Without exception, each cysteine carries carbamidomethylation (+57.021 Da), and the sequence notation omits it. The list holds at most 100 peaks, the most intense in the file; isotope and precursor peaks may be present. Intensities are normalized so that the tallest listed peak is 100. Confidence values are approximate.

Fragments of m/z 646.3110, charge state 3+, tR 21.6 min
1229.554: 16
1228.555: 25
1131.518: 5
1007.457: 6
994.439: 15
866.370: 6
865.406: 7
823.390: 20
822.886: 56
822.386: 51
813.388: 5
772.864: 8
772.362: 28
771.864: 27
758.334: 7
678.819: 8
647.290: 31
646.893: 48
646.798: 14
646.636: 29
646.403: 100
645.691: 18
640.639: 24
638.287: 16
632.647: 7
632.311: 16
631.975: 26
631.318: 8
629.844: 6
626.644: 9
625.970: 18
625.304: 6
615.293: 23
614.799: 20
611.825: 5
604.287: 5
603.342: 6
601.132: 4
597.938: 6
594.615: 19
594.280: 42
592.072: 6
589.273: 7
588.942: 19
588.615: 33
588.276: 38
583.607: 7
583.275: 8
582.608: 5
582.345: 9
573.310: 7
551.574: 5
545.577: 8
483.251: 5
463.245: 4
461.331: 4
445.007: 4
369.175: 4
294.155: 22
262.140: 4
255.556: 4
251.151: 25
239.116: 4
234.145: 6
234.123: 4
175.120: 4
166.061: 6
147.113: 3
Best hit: (carb)-IHTGEKPHECLECRK (confidence 0.99)
Mods: carbamylation on the N-terminus | Molecular formula: C79H129N27O26S2 | Matched intensity: 37% | From protein: Zinc finger protein 250 (ZNF250, P15622) | Protein positions: 276-290 | Organism: Homo sapiens | Measured neutral mass: 1935.911 Da | Order taken from the database: G4-E5, C10-E12, C13-R14
Explained peaks: 147.113 -> y1, 294.155 -> b2, 463.245 -> y3, 594.280 -> y14(3+), 594.615 -> y14(3+) M+1, 640.639 -> p-NH3(3+), 678.819 -> y10(2+), 771.864 -> y12(2+), 772.362 -> y12(2+) M+1, 772.864 -> y12(2+) M+2, 813.388 -> y13-H2O(2+), 822.386 -> y13(2+), 822.886 -> y13(2+) M+1, 823.390 -> y13(2+) M+2, 865.406 -> y6, 994.439 -> y7, 1131.518 -> y8, 1228.555 -> y9, 1229.554 -> y9 M+1

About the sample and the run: Taxonomy: Homo sapiens. Enzymatic digestion was performed using trypsin. Fragmentation type: HCD.